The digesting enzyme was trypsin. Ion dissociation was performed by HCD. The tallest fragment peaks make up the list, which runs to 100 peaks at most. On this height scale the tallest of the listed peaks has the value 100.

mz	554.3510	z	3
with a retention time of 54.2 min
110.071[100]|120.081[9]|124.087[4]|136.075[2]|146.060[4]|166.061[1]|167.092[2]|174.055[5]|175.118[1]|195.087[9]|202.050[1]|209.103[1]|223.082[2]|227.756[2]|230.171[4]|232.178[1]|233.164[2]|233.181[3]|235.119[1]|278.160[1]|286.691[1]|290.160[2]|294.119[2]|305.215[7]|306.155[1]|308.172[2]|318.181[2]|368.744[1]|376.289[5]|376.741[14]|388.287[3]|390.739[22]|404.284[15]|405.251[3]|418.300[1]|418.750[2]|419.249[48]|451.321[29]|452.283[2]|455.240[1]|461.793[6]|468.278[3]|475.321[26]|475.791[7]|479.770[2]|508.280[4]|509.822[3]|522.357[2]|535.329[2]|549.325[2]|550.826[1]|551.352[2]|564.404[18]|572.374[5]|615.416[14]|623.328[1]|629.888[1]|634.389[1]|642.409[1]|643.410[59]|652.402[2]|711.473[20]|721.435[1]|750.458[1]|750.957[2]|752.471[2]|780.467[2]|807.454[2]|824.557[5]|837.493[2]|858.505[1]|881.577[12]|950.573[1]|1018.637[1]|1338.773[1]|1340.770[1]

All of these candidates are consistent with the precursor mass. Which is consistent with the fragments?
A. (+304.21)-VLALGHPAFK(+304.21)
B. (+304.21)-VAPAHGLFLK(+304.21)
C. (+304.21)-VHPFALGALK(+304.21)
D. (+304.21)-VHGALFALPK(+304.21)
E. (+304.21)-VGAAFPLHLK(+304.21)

B, which is (+304.21)-VAPAHGLFLK(+304.21).

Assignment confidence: 99%
Annotation: 451.321 = y1+ +K(+304.21); 564.404 = y2+ +L; 711.473 = y3+ +F; 824.557 = y4+ +L; 881.577 = y5+ +G; 1018.637 = y6+ +H; 509.822 = y6++; 404.284 = b1+ +(+304.21)-V; 475.321 = b2+ +A; 572.374 = b3+ +P; 643.410 = b4+ +A; 780.467 = b5+ +H; 390.739 = b5++; 837.493 = b6+ +G; 419.249 = b6++; 950.573 = b7+ +L; 475.791 = b7++; 549.325 = b8++ +F; 376.289 = a1+; 615.416 = a4+; 752.471 = a5+; 167.092 = internal-HG-CO; 195.087 = internal-HG; 209.103 = internal-AH; 306.155 = internal-PAH; 308.172 = internal-HGL; 318.181 = internal-GLF; 455.240 = internal-HGLF; 623.328 = internal-PAHGLF; 110.071 = imm(H); 120.081 = imm(F); 305.215 = tag ion